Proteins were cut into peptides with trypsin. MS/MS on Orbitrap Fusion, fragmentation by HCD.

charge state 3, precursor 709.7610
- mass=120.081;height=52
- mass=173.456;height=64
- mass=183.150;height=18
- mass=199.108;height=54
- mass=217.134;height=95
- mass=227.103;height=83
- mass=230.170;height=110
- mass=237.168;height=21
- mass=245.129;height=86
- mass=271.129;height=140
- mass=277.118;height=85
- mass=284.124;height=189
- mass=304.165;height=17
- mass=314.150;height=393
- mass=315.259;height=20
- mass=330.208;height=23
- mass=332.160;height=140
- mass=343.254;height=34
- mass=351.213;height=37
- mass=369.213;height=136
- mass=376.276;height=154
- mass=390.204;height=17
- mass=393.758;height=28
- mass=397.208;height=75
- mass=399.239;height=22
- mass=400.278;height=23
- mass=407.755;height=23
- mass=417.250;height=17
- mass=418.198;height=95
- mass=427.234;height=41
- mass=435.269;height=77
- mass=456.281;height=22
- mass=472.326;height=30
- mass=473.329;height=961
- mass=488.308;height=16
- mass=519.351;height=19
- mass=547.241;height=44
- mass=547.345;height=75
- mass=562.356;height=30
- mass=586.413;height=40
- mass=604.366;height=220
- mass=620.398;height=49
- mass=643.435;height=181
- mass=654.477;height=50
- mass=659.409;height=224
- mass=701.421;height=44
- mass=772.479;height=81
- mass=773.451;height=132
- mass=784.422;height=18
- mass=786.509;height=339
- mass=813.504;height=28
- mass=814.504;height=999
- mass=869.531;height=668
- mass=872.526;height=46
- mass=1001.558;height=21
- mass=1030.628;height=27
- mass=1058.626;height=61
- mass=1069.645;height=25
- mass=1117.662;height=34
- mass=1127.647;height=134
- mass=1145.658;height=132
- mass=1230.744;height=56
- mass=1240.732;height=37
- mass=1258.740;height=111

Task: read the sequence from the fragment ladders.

At charge 3+, a precursor m/z of 709.7610 gives a neutral mass of 2126.261 Da.

y series, C-terminal end first, starting from the mass of water plus a proton (19.018):
y1 376.276: +357.258 = K(+229.16)
y2 473.329: +97.053 = P
y3 586.413: +113.084 = L/I
y4 643.435: +57.022 = G
y5 772.479: +129.044 = E
y6 869.531: +97.052 = P
y8 1069.645: +200.114 = a gap that may be L/I + S, or T + V (this step gives no order)
From the end of the y ladder to the whole peptide (MH+): 1057.62 = residues not identified by this step

Reading from the N-terminal end, the b series starts at a proton (1.007):
b1 343.254: +342.247 = L/I with the terminal +229.16
b2 400.278: +57.024 = G
b3 547.345: +147.067 = F
b4 604.366: +57.021 = G
b5 701.421: +97.055 = P
b6 814.504: +113.083 = L/I
b8 1058.626: +244.122 = a gap that may be F + P, or L/I + M (this step gives no order)
b9 1145.658: +87.032 = S
b10 1258.740: +113.082 = L/I

So far the sequence reads (tmt)-LGFGPL(244.122 Da)SLPEGLPK(tmt), with masses in place of the unread parts. Mass does not tell L from I, so L stands for either.

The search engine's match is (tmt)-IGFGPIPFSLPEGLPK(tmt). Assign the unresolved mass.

244.122 = PF (calculated 244.121)
Peptide mass: 2126.255 Da (calculated).

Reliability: 99%
Explained peaks: 376.276 -> y1 | 473.329 -> y2 | 237.168 -> y2²⁺ | 586.413 -> y3 | 643.435 -> y4 | 772.479 -> y5 | 869.531 -> y6 | 435.269 -> y6²⁺ | 1069.645 -> y8 | 343.254 -> b1 | 400.278 -> b2 | 547.345 -> b3 | 604.366 -> b4 | 701.421 -> b5 | 814.504 -> b6 | 1058.626 -> b8 | 1145.658 -> b9 | 1258.740 -> b10 | 1127.647 -> b9-H2O | 1240.732 -> b10-H2O | 315.259 -> a1 | 519.351 -> a3 | 786.509 -> a6 | 1030.628 -> a8 | 1117.662 -> a9 | 1230.744 -> a10 | 199.108 -> int. PE-CO | 217.134 -> int. PF-CO | 227.103 -> int. PE | 245.129 -> int. PF | 284.124 -> int. PEG | 314.150 -> int. PFS-H2O | 332.160 -> int. PFS | 397.208 -> int. LPEG | 120.081 -> immonium F | 230.170 -> tag ion